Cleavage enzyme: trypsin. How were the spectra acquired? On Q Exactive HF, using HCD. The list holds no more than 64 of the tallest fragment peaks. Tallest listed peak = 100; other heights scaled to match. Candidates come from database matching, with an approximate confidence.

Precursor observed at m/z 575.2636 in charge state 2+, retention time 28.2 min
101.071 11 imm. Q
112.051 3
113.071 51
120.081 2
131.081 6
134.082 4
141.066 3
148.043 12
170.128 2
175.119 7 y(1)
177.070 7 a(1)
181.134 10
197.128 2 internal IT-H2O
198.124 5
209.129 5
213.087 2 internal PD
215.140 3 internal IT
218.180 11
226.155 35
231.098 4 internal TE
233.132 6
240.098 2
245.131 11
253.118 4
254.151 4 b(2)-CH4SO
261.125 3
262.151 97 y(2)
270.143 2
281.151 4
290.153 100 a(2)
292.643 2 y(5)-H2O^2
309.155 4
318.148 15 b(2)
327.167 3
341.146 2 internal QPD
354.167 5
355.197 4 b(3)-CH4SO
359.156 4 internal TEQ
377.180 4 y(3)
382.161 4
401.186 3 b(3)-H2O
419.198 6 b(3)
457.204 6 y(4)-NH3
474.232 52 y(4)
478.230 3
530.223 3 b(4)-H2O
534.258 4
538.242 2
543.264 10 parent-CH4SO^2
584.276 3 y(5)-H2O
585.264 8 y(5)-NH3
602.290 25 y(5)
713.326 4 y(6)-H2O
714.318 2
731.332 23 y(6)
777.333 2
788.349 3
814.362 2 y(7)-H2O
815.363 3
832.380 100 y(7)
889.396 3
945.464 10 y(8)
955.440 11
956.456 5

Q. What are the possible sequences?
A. [Carbamidomethyl]-M[Oxidation]ITEQPDSR [0.90]

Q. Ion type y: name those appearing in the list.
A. y1, y2, y3, y4, y5, y6, y7 and y8.

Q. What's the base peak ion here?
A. The peak at m/z 290.153 comes from a(2), that is, the first 2 residues (MI), charge 1+, minus CO.

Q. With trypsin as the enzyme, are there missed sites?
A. No missed sites.

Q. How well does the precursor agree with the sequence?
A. The deviation from the calculated m/z of 575.2639 is -0.5 ppm.